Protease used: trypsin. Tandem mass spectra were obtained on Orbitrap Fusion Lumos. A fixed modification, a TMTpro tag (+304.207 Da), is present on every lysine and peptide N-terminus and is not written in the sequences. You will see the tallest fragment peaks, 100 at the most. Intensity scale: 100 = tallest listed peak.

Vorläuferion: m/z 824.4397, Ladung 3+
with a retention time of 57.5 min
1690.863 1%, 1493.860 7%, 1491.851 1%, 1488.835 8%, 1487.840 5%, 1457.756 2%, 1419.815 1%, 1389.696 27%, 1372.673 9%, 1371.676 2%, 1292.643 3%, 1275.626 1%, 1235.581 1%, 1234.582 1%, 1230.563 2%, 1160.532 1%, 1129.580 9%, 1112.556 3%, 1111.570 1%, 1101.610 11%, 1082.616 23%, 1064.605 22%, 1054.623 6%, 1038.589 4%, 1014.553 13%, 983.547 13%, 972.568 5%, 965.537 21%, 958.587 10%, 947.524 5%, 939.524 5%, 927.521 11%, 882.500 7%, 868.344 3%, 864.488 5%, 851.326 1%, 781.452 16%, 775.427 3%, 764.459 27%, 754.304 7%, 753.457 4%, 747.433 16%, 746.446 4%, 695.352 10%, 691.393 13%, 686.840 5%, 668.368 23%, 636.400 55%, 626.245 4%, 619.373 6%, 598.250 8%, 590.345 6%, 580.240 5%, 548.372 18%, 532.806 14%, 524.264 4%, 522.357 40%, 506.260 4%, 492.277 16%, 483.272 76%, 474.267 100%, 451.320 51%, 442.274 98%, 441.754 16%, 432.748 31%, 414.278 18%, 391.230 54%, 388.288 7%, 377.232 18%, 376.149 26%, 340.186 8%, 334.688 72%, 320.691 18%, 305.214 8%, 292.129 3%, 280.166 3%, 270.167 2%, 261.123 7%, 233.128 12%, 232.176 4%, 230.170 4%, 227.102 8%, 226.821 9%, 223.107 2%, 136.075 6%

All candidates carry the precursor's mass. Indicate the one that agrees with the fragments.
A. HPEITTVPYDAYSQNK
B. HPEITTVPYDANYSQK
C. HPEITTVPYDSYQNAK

C

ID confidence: very high, 99%
Fragment matches:
451.320  y1
522.357  y2
636.400  y3
764.459  y4
927.521  y5
1014.553  y6
1129.580  y7
1292.643  y8
1389.696  y9
695.352  y9 2+
1690.863  y12
442.274  b1
270.167  b2 2+
668.368  b3
334.688  b3 2+
781.452  b4
391.230  b4 2+
882.500  b5
441.754  b5 2+
983.547  b6
492.277  b6 2+
1082.616  b7
1457.756  b10
619.373  y3-NH3
746.446  y4-H2O
747.433  y4-NH3
1111.570  y7-H2O
1112.556  y7-NH3
1275.626  y8-NH3
1371.676  y9-H2O
1372.673  y9-NH3
686.840  y9-NH3 2+
864.488  b5-H2O
432.748  b5-H2O 2+
965.537  b6-H2O
483.272  b6-H2O 2+
1064.605  b7-H2O
532.806  b7-H2O 2+
414.278  a1
753.457  a4
1054.623  a7
227.102  internal PE
233.128  internal PY-CO
261.123  internal PY
292.129  internal YQ
340.186  internal PEI
376.149  internal PYD
626.245  internal PYDSY
754.304  internal PYDSYQ
136.075  Imm-Y
305.214  whole tag
Probable second peptide in the scan: GEVTPLAEPK (2+, m/z 824.99): y2 548.372, b3 590.345, b4 691.393, y6 958.587, b7 972.568, b8 1101.610